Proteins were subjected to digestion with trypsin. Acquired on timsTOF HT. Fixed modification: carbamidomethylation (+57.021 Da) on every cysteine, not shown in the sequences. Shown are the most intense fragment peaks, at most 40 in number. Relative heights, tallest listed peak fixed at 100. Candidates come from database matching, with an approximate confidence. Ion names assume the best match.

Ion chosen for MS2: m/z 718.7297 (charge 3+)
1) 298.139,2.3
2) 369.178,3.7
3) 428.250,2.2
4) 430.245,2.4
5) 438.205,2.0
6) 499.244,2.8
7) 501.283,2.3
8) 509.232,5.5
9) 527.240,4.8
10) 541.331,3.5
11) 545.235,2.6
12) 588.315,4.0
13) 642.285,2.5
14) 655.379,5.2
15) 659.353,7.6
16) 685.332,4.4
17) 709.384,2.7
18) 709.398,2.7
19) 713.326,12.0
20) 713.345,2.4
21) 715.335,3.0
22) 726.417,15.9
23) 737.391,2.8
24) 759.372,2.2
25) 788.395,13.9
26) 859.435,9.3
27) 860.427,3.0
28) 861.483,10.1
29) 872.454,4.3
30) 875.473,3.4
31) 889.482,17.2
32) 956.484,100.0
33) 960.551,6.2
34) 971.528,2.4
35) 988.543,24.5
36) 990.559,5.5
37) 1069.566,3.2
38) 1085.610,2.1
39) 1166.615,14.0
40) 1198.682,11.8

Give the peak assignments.
430.245 y3 +WPK | 501.283 y4 +A | 588.315 y5 +S | 659.353 y6 +A | 788.395 y7 +E | 859.435 y8 +A | 956.484 y9 +P | 1069.566 y10 +I | 1166.615 y11 +P | 428.250 b4 | 541.331 b5 +I | 655.379 b6 +N | 726.417 b7 +A | 889.482 b8 +Y | 988.543 b9 +V | 1085.610 b10 +P | 1198.682 b11 +I | 298.139 b3-NH3 | 709.384 b7-NH3 | 872.454 b8-NH3 | 971.528 b9-NH3 | 861.483 a8 | 960.551 a9 | 369.178 int(PAEA)

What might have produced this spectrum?
* AKDLINAYVPIPAEASAWPK (prob. 0.99)

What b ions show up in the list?
b4, b5, b6, b7, b8, b9, b10 and b11.

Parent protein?
SusD/RagB family nutrient-binding outer membrane lipoprotein (D1632_16905, A0A3M7L8W0), residues 103 to 122.

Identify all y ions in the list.
y3, y4, y5, y6, y7, y8, y9, y10 and y11.